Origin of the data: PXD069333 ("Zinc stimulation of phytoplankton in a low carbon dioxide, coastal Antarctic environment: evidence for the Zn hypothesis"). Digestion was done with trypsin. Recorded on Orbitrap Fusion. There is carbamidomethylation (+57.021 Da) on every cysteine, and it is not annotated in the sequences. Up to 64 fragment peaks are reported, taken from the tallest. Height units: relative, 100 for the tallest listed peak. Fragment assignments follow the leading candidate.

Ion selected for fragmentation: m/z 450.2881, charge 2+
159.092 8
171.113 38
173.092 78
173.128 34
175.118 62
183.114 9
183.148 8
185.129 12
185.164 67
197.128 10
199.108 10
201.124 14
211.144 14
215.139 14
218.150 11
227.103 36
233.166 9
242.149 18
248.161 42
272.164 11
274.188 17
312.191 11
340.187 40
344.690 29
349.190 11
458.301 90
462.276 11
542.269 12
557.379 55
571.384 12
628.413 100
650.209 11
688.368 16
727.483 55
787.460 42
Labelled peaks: {"175.118": "y1", "274.188": "y2", "458.301": "y4", "557.379": "y5", "628.413": "y6", "727.483": "y7", "173.092": "b2", "272.164": "b3", "171.113": "int. AV", "185.129": "int. AL", "242.149": "int. AVA"}
Interpretation: TAVAVALVR (confident)
Formula: C40H74N12O11
Calculated mass: 898.5600 Da
Intensity explained: 53%
Backbone bonds with an ion: 6 of 8
Precursor neutral mass: 898.562 Da
Order not shown by the fragments: T1-A2, A6-L7